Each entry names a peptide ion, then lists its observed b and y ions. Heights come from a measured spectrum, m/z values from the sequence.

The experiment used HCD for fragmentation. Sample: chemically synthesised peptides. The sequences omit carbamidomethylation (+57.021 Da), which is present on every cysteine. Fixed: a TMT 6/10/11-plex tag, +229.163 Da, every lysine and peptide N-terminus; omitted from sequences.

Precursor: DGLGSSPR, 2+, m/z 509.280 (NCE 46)
175.119	100	y1
272.172	36	y2
345.197	29	b1
402.219	56	b2
503.257	14	y5
515.303	29	b3
572.324	55	b4
659.356	31	b5
673.363	63	y7
746.388	15	b6

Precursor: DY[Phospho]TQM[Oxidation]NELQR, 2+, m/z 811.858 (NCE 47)
175.119	100	y1
303.178	21	y2
345.197	78	b1
416.262	36	y3
545.304	10	y4
588.227	32	b2
659.347	17	y5
689.274	29	b3
817.333	27	b4
934.441	3	y7
1035.489	3	y8

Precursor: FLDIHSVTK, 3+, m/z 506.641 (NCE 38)
376.276	20	y1
377.239	7	b1
400.745	12	y5(2+)
428.250	12	b5(2+)
457.287	2	y6(2+)
471.766	9	b6(2+)
477.323	42	y2
490.323	4	b2
576.392	21	y3
605.350	100	b3
663.424	50	y4
718.434	36	b4
800.483	2	y5
855.493	1	b5

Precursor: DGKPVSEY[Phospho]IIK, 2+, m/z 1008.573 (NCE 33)
345.197	35	b1
376.276	68	y1
402.219	3	b2
489.360	19	y2
586.340	2	b7(2+)
602.444	7	y3
707.855	4	b8(2+)
759.477	59	b3
764.397	10	b9(2+)
807.967	3	y9(2+)
820.939	8	b10(2+)
836.478	100	y10(2+)
845.474	9	y4
856.529	2	b4
955.598	13	b5
974.516	2	y5
1042.630	3	b6
1061.548	14	y6
1171.672	6	b7
1257.669	33	y8
1414.702	2	b8
1527.786	4	b9
1640.870	7	b10
1671.949	8	y10

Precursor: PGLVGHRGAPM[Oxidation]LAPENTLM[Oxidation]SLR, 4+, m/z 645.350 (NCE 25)
440.247	82	b11(3+)
477.941	82	b12(3+)
501.620	32	b13(3+)
522.270	4	y4
537.822	4	b9(2+)
538.774	64	y9(2+)
574.292	4	y10(2+)
635.354	4	y5
648.682	4	b17(3+)
659.866	54	b11(2+)
716.408	36	b12(2+)
736.402	4	y6
751.927	75	b13(2+)
850.445	7	y7
979.488	4	y8
1076.541	100	y9

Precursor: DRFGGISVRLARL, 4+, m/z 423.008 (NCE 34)
132.102	6	y1
251.153	45	b2(2+)
345.197	43	b1
359.240	49	y3
381.708	28	b5(2+)
406.570	36	b9(3+)
407.767	42	y7(2+)
438.250	37	b6(2+)
444.265	12	b10(3+)
448.946	24	y12(3+)
464.309	6	y8(2+)
467.944	19	b11(3+)
472.324	47	y4
481.766	100	b7(2+)
492.819	43	y9(2+)
521.330	94	y10(2+)
531.301	25	b8(2+)
594.864	23	y11(2+)

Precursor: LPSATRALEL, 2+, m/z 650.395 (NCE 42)
132.102	7	y1
261.145	3	y2
343.254	100	b1
428.266	13	b6(2+)
440.307	4	b2
463.785	4	b7(2+)
520.327	3	b8(2+)
527.339	15	b3
584.848	8	b9(2+)
598.376	30	b4
601.367	4	y5
699.424	9	b5
702.414	4	y6
773.452	6	y7
855.525	3	b6
860.484	8	y8
957.536	80	y9

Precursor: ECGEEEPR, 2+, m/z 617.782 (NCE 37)
175.119	14	y1
272.172	100	y2
359.213	11	b1
401.214	7	y3
519.243	4	b2
530.257	7	y4
576.265	4	b3
705.307	18	b4
716.321	3	y6
834.350	29	b5
876.352	10	y7
963.393	56	b6

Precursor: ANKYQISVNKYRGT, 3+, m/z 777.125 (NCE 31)
301.207	24	b1
386.758	18	b3(2+)
468.289	26	b4(2+)
496.251	16	y4
532.319	100	b5(2+)
577.330	8	y8(2+)
588.861	66	b6(2+)
632.377	58	b7(2+)
633.872	11	y9(2+)
681.911	18	b8(2+)
697.901	13	y10(2+)
738.932	18	b9(2+)
779.433	11	y11(2+)
917.561	11	b10(2+)
958.062	16	y12(2+)
967.552	21	y6
999.093	13	b11(2+)
1015.083	34	y13(2+)
1063.630	13	b5
1066.621	16	y7
1153.653	34	y8
1266.737	13	y9
1394.795	11	y10

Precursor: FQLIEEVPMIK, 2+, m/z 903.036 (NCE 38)
376.276	60	y1
377.239	39	b1
489.360	23	y2
505.297	68	b2
618.381	50	b3
620.400	6	y3
717.453	100	y4
731.465	27	b4
816.521	13	y5
860.508	25	b5
945.564	7	y6
989.551	48	b6
1074.607	11	y7
1088.619	23	b7
1187.691	6	y8
1300.775	3	y9
1316.712	2	b9
1428.833	2	y10
1429.796	2	b10